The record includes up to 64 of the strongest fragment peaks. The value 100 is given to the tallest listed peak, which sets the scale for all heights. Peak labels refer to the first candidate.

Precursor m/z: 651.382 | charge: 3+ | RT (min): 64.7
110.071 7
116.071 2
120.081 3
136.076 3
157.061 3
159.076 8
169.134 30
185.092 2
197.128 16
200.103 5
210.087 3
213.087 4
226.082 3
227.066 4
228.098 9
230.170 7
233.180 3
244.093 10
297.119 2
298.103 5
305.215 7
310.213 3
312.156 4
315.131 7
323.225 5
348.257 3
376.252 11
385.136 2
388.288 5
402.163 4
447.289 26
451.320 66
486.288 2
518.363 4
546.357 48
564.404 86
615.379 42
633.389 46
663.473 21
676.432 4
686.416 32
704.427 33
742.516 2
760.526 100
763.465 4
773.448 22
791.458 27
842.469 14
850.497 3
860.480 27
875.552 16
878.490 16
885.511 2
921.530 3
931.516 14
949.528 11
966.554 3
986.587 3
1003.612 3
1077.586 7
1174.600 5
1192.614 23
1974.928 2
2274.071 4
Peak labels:
* 451.32 = y(1)
* 564.40 = y(2)
* 663.47 = y(3)
* 760.53 = y(4)
* 875.55 = y(5)
* 1003.61 = y(6)
* 376.25 = b(1)
* 447.29 = b(2)
* 546.36 = b(3)
* 633.39 = b(4)
* 704.43 = b(5)
* 791.46 = b(6)
* 878.49 = b(7)
* 949.53 = b(8)
* 1077.59 = b(9)
* 1192.61 = b(10)
* 742.52 = y(4)-H2O
* 986.59 = y(6)-NH3
* 615.38 = b(4)-H2O
* 686.42 = b(5)-H2O
* 773.45 = b(6)-H2O
* 860.48 = b(7)-H2O
* 931.52 = b(8)-H2O
* 1174.60 = b(10)-H2O
* 348.26 = a(1)
* 518.36 = a(3)
* 676.43 = a(5)
* 763.47 = a(6)
* 850.50 = a(7)
* 921.53 = a(8)
* 159.08 = internal SA
* 169.13 = internal PV-CO
* 185.09 = internal DP-CO
* 197.13 = internal PV
* 200.10 = internal AQ
* 213.09 = internal DP
* 244.09 = internal QD
* 310.21 = internal PVL
* 312.16 = internal DPV
* 315.13 = internal AQD
* 402.16 = internal SAQD
* 305.22 = cleaved tag
Proposed sequence: [TMTpro]-AAVSASSAQDPVLK[TMTpro], probability 99%
Mods: a TMTpro tag on the N-terminus and a TMTpro tag on K14 | Calculated mass: 1951.1235 Da | Bond coverage: 13 of 13 | Species: Rattus norvegicus | Residues whose order the peaks leave open: none

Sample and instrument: Species of origin: Rattus norvegicus. Experimental condition: material: hippocampus; time: young adult (8 weeks old at start); tmt mix: ethanol gavage and water gavage rats; fraction: 2. Protein digestion was performed with trypsin. Which instrument? Q Exactive HF.